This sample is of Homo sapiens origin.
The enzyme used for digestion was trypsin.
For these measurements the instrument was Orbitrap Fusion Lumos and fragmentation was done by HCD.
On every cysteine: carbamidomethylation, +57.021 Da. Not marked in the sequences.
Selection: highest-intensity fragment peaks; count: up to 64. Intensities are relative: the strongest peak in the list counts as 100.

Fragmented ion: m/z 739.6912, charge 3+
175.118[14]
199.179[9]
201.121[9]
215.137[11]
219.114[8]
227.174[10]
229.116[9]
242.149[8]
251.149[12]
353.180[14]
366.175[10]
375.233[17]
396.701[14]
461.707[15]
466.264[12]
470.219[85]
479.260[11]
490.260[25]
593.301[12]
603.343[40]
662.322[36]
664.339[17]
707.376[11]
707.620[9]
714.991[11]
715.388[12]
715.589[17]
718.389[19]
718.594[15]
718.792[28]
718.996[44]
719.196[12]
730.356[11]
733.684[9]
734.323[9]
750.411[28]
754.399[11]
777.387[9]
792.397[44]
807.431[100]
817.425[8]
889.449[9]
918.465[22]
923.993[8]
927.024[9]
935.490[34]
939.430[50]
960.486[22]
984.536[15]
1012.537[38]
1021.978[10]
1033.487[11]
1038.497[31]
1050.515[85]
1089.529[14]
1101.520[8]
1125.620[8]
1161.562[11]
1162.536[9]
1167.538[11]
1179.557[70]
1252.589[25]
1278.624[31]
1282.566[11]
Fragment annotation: y1 = 175.118, y3 = 375.233, y4 = 490.260, y5 = 603.343, y6 = 750.411, y7 = 807.431, y8 = 935.490, y9 = 1050.515, y10 = 1179.557, y11 = 1278.624, b2 = 251.149, b3 = 366.175, b4 = 479.260, b5 = 593.301, b6 = 664.339, b7 = 792.397, b7++ = 396.701, b8 = 939.430, b8++ = 470.219, b9 = 1038.497, b10 = 1167.538, b11 = 1282.566, b13++ = 734.323, b18++ = 1021.978, y8-NH3 = 918.465, y9-NH3 = 1033.487, y10-NH3 = 1162.536, b8-NH3++ = 461.707, p-H2O+++ = 733.684, internal-SL = 201.121, internal-DI = 229.116
First choice: LHDINAQM(+15.99)VEDQGFLDSLR
Confidence: 0.99
PTMs: oxidation on M8
Theoretical neutral mass: 2216.0532 Da
Precursor mass error: -0.6 ppm
Explained intensity: 63%
Cleavages seen: 16 of 18
From protein: AP-2 complex subunit beta (AP2B1, P63010)
Protein's organism: Homo sapiens
Observed mass: 2216.052 Da
Likely also present: LLYEANLPENFR/2 at m/z 739.89, with b2 = 227.174, y5 = 662.322, y7 = 889.449, y8 = 960.486, y9 = 1089.529, y10 = 1252.589